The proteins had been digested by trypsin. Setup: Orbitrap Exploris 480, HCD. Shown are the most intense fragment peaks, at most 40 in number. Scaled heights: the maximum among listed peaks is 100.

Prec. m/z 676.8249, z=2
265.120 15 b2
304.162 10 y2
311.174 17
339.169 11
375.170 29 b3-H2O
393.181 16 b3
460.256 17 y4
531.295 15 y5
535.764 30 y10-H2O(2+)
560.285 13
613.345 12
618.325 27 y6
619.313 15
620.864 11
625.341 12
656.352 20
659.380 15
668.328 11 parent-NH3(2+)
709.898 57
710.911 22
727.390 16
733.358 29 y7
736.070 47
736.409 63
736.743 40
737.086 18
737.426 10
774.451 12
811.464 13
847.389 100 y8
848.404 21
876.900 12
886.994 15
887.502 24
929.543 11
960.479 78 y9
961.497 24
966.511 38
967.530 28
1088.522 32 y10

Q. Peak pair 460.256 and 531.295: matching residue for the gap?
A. The distance between the peaks is 71.039, which fits the residue mass of alanine (A), 71.037.

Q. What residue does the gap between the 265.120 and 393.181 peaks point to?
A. Gap: 128.061 | Match: glutamine (Q) | Residue mass: 128.059

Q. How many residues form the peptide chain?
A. It contains 12 residues.

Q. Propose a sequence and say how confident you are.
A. YTQLNDSAGVER
Match confidence: very strong

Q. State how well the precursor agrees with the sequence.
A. The deviation from the calculated m/z of 676.8257 is -1.2 ppm.

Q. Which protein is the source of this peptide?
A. DEAD/DEAH box helicase (MXAN_4864, Q1D2V0), residues 577 to 588.

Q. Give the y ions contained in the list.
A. y2, y4, y5, y6, y7, y8, y9 and y10.